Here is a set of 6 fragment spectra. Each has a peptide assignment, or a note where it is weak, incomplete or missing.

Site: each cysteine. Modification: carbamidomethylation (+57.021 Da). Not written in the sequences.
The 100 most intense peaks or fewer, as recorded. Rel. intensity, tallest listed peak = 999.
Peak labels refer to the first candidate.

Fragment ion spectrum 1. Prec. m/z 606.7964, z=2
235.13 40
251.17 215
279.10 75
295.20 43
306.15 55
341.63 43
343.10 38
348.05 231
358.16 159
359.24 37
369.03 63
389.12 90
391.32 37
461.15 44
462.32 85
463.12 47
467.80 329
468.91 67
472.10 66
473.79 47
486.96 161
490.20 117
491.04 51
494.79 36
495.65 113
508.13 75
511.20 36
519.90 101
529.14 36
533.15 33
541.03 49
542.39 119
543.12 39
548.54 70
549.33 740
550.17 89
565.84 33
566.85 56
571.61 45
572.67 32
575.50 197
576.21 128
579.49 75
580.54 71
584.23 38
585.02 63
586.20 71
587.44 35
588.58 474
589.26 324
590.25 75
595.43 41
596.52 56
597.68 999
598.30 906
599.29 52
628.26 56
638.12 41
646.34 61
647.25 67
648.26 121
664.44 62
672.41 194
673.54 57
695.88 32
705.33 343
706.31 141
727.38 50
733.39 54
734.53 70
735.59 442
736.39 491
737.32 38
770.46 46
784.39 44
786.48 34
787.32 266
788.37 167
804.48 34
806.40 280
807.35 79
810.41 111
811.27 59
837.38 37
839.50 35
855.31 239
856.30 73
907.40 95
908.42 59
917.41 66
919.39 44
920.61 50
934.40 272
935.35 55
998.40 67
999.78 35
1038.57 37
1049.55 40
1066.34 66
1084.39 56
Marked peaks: 391.32 -> y3, 462.32 -> y4, 549.33 -> y5, 648.26 -> y6, 705.33 -> y7, 806.40 -> y8, 907.40 -> y9, 306.15 -> b3, 508.13 -> b5, 664.44 -> b7, 1038.57 -> b11, 389.12 -> b4-H2O, 490.20 -> b5-H2O, 646.34 -> b7-H2O, 733.39 -> b8-H2O, 597.68 -> precursor-H2O 2+, 491.04 -> b5-H2O isotope, 550.17 -> y5 isotope, 706.31 -> y7 isotope, 807.35 -> y8 isotope, 908.42 -> y9 isotope
Rank 1: FGTTTGVSATDR
Confidence: 99%
Also possible: none in contention
Cleavages seen: 8 of 11

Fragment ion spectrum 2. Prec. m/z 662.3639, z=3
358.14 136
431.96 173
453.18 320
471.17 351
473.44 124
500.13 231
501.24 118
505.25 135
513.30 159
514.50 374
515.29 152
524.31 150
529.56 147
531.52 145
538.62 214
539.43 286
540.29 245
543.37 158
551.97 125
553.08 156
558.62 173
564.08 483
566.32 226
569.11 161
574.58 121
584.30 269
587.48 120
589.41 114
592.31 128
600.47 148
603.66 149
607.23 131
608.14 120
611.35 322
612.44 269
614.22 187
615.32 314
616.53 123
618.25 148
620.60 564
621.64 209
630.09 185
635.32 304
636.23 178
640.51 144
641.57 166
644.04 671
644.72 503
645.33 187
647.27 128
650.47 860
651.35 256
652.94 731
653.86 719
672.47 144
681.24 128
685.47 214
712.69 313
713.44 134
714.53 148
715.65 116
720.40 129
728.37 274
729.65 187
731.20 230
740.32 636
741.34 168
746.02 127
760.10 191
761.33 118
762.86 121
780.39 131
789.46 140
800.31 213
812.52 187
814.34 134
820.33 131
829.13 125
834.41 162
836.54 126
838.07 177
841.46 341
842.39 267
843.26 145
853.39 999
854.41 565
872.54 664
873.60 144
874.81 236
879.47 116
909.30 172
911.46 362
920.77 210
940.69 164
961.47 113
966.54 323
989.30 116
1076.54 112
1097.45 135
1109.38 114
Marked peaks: 615.32 -> y5, 728.37 -> y6, 841.46 -> y7, 471.17 -> y8 2+, 539.43 -> y9 2+, 644.72 -> y11 2+, 712.69 -> y12 2+, 829.13 -> y14 2+, 872.54 -> y15 2+, 729.65 -> b13 2+
Rank 1: QLSTMHPLHVLLSPHFK
Confidence: 40%
Also possible: none in contention

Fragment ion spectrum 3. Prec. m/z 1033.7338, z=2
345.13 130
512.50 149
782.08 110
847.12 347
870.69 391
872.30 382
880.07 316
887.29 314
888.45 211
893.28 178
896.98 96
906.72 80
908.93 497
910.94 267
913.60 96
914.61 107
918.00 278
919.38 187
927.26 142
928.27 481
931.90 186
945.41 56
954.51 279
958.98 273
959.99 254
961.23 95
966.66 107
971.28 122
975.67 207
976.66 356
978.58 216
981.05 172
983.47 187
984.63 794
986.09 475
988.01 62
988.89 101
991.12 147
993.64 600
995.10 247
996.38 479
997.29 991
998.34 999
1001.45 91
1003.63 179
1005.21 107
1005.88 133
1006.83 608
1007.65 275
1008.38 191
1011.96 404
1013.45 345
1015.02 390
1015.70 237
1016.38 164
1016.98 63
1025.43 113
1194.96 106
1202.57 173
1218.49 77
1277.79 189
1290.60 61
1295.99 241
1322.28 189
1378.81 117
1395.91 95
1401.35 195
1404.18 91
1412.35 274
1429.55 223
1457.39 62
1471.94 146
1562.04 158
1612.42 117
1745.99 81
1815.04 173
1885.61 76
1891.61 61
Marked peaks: nothing assigned
Rank 1: no peptide assigned

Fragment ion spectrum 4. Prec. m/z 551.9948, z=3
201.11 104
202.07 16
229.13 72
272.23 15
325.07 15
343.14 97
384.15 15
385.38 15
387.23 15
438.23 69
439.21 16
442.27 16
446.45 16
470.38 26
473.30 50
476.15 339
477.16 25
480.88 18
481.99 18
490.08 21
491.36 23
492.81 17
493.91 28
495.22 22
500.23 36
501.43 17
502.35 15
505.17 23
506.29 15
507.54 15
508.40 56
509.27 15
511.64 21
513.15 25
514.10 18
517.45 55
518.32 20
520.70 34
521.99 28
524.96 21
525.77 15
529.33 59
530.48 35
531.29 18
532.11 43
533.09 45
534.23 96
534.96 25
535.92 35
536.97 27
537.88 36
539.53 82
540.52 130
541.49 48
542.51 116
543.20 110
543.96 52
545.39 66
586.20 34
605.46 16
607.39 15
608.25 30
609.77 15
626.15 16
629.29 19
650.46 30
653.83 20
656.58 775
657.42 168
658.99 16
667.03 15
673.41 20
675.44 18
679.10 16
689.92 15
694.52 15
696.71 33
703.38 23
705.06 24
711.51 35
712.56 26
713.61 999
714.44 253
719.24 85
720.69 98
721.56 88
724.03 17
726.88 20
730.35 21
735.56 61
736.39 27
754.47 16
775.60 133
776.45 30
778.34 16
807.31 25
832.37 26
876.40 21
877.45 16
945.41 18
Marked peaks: 470.38 -> y4, 656.58 -> y12 2+, 713.61 -> y13 2+, 476.15 -> y13 3+, 229.13 -> b2, 343.14 -> b3, 543.20 -> b10 2+, 719.24 -> b7-NH3, 534.23 -> b10-H2O 2+, 201.11 -> a2
Rank 1: DINPQAPVHIVLIPK
Confidence: 70%
Also possible: none in contention

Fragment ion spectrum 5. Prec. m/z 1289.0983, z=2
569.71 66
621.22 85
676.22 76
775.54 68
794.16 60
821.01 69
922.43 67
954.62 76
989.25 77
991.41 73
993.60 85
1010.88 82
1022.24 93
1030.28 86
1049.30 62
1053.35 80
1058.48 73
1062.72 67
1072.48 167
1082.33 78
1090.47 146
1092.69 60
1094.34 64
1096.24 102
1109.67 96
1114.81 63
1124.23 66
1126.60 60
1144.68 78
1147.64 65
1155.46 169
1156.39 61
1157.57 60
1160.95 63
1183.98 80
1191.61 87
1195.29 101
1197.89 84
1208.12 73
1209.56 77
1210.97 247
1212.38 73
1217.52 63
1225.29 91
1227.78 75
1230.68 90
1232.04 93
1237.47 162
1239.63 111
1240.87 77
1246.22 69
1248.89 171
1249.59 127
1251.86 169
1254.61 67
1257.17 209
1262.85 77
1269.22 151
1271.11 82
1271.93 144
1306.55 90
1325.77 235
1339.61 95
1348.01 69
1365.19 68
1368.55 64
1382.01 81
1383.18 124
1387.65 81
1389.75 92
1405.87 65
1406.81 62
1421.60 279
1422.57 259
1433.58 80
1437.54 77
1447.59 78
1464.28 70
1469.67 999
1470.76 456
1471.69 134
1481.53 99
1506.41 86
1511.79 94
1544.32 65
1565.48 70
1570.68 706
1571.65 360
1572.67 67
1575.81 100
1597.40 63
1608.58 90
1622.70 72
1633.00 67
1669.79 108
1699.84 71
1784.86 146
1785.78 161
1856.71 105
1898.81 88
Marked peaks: 993.60 -> y9, 1209.56 -> y11, 1469.67 -> y13, 1570.68 -> y14, 1669.79 -> y15, 1784.86 -> y16, 1096.24 -> y20 2+, 1368.55 -> b13, 1191.61 -> y11-H2O, 1090.47 -> b11-H2O, 1470.76 -> y13 isotope, 1571.65 -> y14 isotope, 1785.78 -> y16 isotope
Rank 1: SVSIDGYADVTPYSEEALM(ox)EAVSK
Confidence: 90%
Also possible: none in contention
Cleavages seen: 7 of 23

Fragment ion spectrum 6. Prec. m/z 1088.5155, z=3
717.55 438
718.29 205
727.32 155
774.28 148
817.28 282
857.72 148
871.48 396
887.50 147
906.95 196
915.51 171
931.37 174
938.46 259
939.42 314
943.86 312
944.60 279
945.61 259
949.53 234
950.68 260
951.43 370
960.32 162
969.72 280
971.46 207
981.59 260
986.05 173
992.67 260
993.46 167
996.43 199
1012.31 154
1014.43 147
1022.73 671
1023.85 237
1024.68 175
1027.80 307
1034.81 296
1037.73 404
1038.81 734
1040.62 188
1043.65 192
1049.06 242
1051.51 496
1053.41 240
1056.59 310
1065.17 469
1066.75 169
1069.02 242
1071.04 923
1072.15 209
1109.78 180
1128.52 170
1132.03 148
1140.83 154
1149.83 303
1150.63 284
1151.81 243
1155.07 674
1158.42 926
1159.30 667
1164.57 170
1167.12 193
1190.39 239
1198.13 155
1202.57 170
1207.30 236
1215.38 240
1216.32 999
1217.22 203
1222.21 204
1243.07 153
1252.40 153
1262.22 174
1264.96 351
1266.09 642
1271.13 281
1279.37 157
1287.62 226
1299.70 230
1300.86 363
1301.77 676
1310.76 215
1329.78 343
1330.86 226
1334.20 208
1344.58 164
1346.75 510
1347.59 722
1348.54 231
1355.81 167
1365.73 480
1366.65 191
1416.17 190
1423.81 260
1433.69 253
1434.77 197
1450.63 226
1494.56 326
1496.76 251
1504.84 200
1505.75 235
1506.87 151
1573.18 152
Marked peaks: 938.46 -> y8, 1037.73 -> y9, 1346.75 -> y12, 1433.69 -> y13, 717.55 -> y13 2+, 1504.84 -> y14, 944.60 -> y17 2+, 1022.73 -> y19 2+, 1158.42 -> y22 2+, 1264.96 -> y24 2+, 1300.86 -> y25 2+, 949.53 -> b9, 1494.56 -> b29 2+, 718.29 -> b7-NH3, 931.37 -> b9-H2O, 1434.77 -> y13 isotope
Rank 1: QGSFDEAVDGVDGVFHVASPVIVSNFQDAEK
Confidence: 90%
Also possible: none in contention
Cleavages seen: 11 of 30

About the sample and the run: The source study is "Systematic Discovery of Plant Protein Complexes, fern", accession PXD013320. The material is from Ceratopteris richardii. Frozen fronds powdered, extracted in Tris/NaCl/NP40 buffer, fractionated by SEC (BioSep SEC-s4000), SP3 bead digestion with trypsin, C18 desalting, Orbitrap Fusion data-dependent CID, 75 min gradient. Proteins were subjected to digestion with trypsin. Note that the instrument was Orbitrap Fusion. Expect fragment mass errors of up to 0.5 m/z.